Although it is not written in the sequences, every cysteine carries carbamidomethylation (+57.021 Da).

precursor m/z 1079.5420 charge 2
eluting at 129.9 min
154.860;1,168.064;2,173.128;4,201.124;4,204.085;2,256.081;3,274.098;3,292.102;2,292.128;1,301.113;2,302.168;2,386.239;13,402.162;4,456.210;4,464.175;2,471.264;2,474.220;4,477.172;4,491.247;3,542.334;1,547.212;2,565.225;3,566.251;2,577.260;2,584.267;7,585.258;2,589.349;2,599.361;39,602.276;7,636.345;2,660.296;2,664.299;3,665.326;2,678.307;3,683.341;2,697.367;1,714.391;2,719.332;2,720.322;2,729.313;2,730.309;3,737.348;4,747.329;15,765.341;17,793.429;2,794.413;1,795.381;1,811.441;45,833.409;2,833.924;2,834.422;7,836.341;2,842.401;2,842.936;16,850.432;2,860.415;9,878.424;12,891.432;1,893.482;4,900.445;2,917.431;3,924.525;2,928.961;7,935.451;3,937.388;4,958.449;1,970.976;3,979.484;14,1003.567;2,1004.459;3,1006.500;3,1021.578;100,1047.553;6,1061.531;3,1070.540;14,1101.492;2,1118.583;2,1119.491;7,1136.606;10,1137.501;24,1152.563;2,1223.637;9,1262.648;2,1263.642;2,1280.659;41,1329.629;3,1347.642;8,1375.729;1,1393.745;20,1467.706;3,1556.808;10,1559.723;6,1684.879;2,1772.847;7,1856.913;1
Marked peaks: 173.13 [a2]; 201.12 [b2]; 292.13 [int. QY]; 301.11 [int. GDQ]; 302.17 [b3]; 386.24 [y4]; 402.16 [int. TGDQ]; 456.21 [b5-H2O]; 464.18 [int. GDQY]; 474.22 [b5]; 584.27 [b6-H2O]; 599.36 [y6]; 602.28 [b6]; 636.35 [int. PLPDGR]; 714.39 [y7]; 737.35 [a7]; 747.33 [b7-H2O]; 765.34 [b7]; 793.43 [y8-H2O]; 794.41 [y8-NH3]; 811.44 [y8]; 833.92 [y16-H2O++]; 834.42 [y16-NH3++]; 842.94 [y16++]; 850.43 [a8]; 860.42 [b8-H2O]; 878.42 [b8]; 900.45 [y17++]; 917.43 [b9-H2O]; 924.53 [y9]; 928.96 [y18++]; 935.45 [b9]; 970.98 [b19++]; 979.48 [y19++]; 1003.57 [y10-H2O]; 1004.46 [b10-H2O]; 1021.58 [y10]; 1070.54 [prec-H2O++]; 1119.49 [b11-H2O]; 1136.61 [y11]; 1137.50 [b11]; 1223.64 [y12]; 1262.65 [y13-H2O]; 1263.64 [y13-NH3]; 1280.66 [y13]; 1329.63 [b13-H2O]; 1347.64 [b13]; 1375.73 [y14-H2O]; 1393.75 [y14]; 1556.81 [y15]; 1559.72 [b15]; 1684.88 [y16]; 1772.85 [b17]; 1856.91 [y18]
Peptide: SLTGDQYLGSDPLPDGRPAAK (confident, 99%)
Modifications: none | Explained intensity: 85% | Bonds covered: 16 of 20 | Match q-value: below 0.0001

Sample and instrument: Experimental condition: organism: Synechococcus; treatment: cyanophage infection. Enzymatic digestion was performed using trypsin. Spectra were recorded on Q Exactive using HCD fragmentation.